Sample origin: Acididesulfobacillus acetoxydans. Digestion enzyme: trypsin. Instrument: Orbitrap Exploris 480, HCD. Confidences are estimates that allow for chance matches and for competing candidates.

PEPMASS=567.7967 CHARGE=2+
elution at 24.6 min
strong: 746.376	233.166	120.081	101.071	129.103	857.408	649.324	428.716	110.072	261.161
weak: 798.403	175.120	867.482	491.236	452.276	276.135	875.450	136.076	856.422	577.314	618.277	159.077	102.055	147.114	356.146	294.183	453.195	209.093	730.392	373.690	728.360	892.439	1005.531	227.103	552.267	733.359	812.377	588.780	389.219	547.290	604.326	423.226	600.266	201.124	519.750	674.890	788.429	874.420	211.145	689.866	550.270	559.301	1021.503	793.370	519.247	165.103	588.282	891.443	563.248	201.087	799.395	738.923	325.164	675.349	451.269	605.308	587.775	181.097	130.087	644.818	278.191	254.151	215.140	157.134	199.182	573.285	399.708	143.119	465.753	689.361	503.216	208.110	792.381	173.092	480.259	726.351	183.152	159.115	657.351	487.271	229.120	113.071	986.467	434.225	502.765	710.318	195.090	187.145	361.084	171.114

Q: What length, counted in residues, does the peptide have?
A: Its length is 9 residues.

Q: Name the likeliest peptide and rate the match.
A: LFQPPEEFK (99%)

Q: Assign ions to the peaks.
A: {"746.376": "y6", "233.166": "a2", "120.081": "imm F", "101.071": "imm Q", "129.103": "y1-H2O", "857.408": "y7-NH3", "649.324": "y5", "428.716": "y7-H2O²⁺", "261.161": "b2", "276.135": "internal FQ", "856.422": "y7-H2O", "102.055": "imm E", "147.114": "y1", "356.146": "internal PEE", "294.183": "y2", "209.093": "internal PE-H2O", "373.690": "y6²⁺", "728.360": "y6-H2O", "227.103": "internal PE", "552.267": "y4", "389.219": "b3", "423.226": "y3", "600.266": "internal PPEEF", "1021.503": "y8", "325.164": "y5²⁺", "130.087": "y1-NH3", "503.216": "internal PEEF"}

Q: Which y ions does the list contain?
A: y1, y2, y3, y4, y5, y6 and y8.

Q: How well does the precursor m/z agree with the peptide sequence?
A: With a calculated m/z of 567.7951, the error comes to +2.8 ppm.

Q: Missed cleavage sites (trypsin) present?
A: None were missed.

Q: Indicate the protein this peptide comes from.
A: Acetyl-coenzyme A synthetase (acsA, A0A8S0W2W4), residues 15 to 23.